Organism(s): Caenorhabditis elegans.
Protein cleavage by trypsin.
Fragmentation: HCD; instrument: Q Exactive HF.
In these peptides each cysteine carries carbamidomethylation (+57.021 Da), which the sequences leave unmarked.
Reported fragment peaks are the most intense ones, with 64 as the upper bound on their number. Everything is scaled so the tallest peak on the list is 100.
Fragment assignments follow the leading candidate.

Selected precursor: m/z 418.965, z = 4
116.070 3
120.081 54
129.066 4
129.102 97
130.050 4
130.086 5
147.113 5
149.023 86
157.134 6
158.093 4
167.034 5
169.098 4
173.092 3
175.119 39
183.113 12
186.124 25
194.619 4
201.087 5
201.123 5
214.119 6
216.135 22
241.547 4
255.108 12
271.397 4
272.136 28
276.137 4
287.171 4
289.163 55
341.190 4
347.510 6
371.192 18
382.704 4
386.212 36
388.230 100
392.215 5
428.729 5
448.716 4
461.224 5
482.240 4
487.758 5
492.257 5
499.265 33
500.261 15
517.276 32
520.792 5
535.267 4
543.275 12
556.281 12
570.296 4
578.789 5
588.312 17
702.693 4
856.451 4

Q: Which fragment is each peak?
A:
  175.119 y_1
  289.163 y_2
  388.230 y_3
  194.619 y_3++
  517.276 y_4
  588.312 y_5
  216.135 b_2
  287.171 b_3
  341.190 b_6++
  543.275 b_9++
  578.789 b_10++
  158.093 y_1-NH3
  272.136 y_2-NH3
  499.265 y_4-H2O
  570.296 y_5-H2O
  173.092 internal AE-CO
  186.124 internal VN-CO
  201.087 internal AE
  214.119 internal VN
  276.137 internal FQ
  120.081 Imm-F

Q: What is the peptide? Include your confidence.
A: {"SKAEKHEFQAEVNR": "high, 99%"}

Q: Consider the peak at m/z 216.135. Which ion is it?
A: What appears at m/z 216.135 is b_2, namely the first 2 residues (SK), charge 1+.

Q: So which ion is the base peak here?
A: That's y_3 at m/z 388.230, in other words the last 3 residues (VNR), charge 1+.